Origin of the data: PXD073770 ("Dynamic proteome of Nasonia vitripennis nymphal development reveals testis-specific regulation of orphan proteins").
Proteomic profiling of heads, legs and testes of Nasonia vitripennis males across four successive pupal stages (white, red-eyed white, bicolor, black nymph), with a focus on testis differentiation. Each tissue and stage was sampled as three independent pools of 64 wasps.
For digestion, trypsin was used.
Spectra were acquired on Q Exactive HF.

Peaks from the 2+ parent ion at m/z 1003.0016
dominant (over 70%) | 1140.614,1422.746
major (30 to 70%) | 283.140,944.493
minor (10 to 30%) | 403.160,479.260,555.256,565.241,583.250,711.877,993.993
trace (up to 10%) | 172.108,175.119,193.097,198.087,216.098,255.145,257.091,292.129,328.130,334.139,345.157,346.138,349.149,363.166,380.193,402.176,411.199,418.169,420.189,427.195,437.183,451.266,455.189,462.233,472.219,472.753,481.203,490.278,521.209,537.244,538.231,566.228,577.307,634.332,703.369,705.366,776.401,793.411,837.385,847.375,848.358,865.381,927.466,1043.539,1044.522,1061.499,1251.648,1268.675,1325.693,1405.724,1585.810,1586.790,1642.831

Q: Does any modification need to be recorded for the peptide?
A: No reportable modification.

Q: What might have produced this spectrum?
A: QSFGYPGQPVPAAAGSPFAR - 0.99

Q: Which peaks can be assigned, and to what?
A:
  175.119 y1
  490.278 y4
  577.307 y5
  634.332 y6
  705.366 y7
  776.401 y8
  944.493 y10
  472.753 y10^2+
  1140.614 y12
  1268.675 y13
  1325.693 y14
  1422.746 y15
  711.877 y15^2+
  1585.810 y16
  793.411 y16^2+
  1642.831 y17
  216.098 b2
  363.166 b3
  420.189 b4
  583.250 b5
  865.381 b8
  1061.499 b10
  927.466 y10-NH3
  1251.648 y13-NH3
  1405.724 y15-NH3
  703.369 y15-NH3^2+
  198.087 b2-H2O
  345.157 b3-H2O
  346.138 b3-NH3
  402.176 b4-H2O
  403.160 b4-NH3
  565.241 b5-H2O
  566.228 b5-NH3
  847.375 b8-H2O
  848.358 b8-NH3
  555.256 a5
  837.385 a8
  993.993 precursor-H2O^2+
  283.140 internal PGQ
  292.129 internal SFG
  380.193 internal PGQP
  455.189 internal SFGY
  479.260 internal PGQPV